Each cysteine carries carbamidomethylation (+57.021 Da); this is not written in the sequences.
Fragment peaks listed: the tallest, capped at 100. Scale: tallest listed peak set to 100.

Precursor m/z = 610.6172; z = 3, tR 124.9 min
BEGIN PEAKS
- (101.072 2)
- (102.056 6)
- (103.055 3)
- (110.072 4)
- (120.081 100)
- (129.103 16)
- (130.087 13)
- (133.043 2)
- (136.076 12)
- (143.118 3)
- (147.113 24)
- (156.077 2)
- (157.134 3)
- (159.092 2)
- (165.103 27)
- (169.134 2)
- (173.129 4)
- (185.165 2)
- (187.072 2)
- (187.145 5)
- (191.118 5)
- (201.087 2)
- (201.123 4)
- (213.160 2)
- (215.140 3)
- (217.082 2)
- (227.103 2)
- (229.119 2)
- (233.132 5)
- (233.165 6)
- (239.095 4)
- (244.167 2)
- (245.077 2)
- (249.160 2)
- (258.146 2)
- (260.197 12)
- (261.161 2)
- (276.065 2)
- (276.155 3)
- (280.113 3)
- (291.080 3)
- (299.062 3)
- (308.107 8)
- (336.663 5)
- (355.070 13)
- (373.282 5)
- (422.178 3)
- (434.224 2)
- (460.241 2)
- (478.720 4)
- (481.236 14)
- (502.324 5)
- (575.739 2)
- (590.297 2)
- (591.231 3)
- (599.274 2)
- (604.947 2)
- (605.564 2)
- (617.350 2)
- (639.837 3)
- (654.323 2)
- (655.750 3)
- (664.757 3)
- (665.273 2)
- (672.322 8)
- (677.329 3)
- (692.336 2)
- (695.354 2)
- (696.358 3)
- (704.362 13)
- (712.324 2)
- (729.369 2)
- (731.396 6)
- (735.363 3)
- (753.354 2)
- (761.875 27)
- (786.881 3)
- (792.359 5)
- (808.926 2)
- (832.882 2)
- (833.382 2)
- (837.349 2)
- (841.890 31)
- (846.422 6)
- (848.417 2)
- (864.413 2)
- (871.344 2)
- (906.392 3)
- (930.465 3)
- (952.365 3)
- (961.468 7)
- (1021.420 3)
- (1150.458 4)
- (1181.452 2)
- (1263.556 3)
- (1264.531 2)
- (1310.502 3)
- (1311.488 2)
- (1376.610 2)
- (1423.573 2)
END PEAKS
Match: FCDERYLDNDELLK (prob. 0.99)
PTMs: only the fixed ones; Molecular formula: C79H120N20O28S; Mass error: -0.2 ppm; Bonds covered: 12 of 13; Organism: Homo sapiens; Observed mass: 1828.830 Da; Order not shown by the fragments: R5-Y6
Fragment assignments: 147.113 = y1 | 260.197 = y2 | 373.282 = y3 | 187.145 = y3^2 | 502.324 = y4 | 617.350 = y5 | 731.396 = y6 | 846.422 = y7 | 639.837 = y10^2 | 704.362 = y11^2 | 761.875 = y12^2 | 841.890 = y13^2 | 308.107 = b2 | 871.344 = b6 | 129.103 = y1-H2O | 130.087 = y1-NH3 | 695.354 = y11-H2O^2 | 832.882 = y13-H2O^2 | 833.382 = y13-NH3^2 | 1310.502 = b10-H2O | 1311.488 = b10-NH3 | 280.113 = a2 | 604.947 = precursor-NH3^3 | 201.123 = internal LD-CO | 217.082 = internal DE-CO | 229.119 = internal LD | 245.077 = internal DE | 276.065 = internal CD | 102.056 = immonium E | 120.081 = immonium F | 133.043 = immonium C(cam) | 136.076 = immonium Y

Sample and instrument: This one is from Homo sapiens. Proteomes of microdissected cells from formalin-fixed paraffin-embedded human colorectal normal mucosa, adenoma and cancer were compared. The design supports comparison of disease groups across patients, with several runs per patient sample. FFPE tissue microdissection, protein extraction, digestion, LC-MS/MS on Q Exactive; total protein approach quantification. Sample details: material: colorectal tissue, microdissected cells (FFPE); clinical group: adenoma. The digestion used trypsin. Fragmentation = HCD.